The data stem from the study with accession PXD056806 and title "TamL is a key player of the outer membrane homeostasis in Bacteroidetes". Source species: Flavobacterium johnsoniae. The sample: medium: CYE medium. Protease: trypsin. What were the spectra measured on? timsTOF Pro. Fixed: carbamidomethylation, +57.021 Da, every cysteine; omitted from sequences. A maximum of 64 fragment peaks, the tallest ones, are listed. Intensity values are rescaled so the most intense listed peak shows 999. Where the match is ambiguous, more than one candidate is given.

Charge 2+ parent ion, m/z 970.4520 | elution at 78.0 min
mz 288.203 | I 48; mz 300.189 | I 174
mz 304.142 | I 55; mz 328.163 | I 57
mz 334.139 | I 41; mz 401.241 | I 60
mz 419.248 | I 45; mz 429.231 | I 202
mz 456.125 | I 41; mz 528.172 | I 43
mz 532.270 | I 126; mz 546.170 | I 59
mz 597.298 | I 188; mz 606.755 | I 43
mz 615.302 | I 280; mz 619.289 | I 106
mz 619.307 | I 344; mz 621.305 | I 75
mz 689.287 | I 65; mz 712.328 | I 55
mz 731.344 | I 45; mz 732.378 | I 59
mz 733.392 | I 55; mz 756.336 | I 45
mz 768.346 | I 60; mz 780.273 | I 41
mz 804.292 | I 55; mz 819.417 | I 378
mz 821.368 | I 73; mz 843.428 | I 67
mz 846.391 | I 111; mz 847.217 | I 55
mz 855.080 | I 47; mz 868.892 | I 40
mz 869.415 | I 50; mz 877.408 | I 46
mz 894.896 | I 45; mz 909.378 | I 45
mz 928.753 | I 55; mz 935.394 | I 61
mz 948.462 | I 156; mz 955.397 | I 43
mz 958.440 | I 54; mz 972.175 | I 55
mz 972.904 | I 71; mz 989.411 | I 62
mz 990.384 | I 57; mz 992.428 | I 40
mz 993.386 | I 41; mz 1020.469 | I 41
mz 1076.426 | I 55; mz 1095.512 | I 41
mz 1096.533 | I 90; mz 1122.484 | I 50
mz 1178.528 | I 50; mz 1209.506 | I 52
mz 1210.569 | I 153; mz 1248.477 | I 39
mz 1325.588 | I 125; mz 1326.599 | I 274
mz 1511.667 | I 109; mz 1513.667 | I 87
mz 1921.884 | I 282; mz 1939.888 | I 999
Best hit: SVIEWDDFESISDEIR (70%); alternatively SVLEWDDFESISDEIR (25%)
Matched peaks, assuming the first:
- y2, 288.203
- b3, 300.189
- a4, 401.241
- b4, 429.231
- y4, 532.270
- b5-H2O, 597.298
- b5, 615.302
- y5, 619.307
- b6-H2O, 712.328
- y6, 732.378
- y12²⁺, 756.336
- y7, 819.417
- y14-NH3²⁺, 868.892
- y14²⁺, 877.408
- y8, 948.462
- b8, 992.428
- y9, 1095.512
- y10, 1210.569
- y11, 1325.588
- y12, 1511.667
- precursor, 1939.888